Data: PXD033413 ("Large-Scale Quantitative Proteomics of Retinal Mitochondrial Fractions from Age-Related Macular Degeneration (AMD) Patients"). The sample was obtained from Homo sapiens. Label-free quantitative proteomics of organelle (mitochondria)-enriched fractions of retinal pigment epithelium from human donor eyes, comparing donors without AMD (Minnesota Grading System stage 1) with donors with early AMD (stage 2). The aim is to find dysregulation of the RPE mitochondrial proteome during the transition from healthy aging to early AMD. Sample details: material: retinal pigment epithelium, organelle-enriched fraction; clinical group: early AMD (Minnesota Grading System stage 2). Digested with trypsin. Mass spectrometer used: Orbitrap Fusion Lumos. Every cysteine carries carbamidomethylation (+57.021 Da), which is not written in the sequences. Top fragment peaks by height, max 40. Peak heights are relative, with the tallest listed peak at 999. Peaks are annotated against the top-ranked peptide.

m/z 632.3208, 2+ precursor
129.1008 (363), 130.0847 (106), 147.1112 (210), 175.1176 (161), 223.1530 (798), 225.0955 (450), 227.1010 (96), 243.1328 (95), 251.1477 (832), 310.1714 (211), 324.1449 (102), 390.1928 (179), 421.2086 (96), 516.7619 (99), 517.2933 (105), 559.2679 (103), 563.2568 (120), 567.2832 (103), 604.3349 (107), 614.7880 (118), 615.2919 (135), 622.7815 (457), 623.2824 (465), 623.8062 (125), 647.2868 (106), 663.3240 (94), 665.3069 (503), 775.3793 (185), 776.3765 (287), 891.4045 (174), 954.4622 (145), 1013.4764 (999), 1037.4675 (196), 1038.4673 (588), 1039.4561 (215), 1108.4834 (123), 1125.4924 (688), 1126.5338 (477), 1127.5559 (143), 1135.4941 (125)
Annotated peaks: 147.1112 [y1]; 310.1714 [y2]; 665.3069 [y5]; 1013.4764 [y8]; 251.1477 [b2]; 954.4622 [b8]; 559.2679 [b9++]; 129.1008 [y1-H2O]; 130.0847 [y1-NH3]; 421.2086 [y3-H2O]; 647.2868 [y5-H2O]; 775.3793 [y6-H2O]; 776.3765 [y6-NH3]; 223.1530 [a2]; 623.8062 [precursor-NH3++]; 227.1010 [int PE]
Interpretation: HLGYKPEEYK
Probability correct: 0.90
PTMs: none; Molecular formula: C59H86N14O17; Matched intensity: 48%; Protein's organism: Homo sapiens; Order taken from the database: H1-L2, G3-K5, P6-E8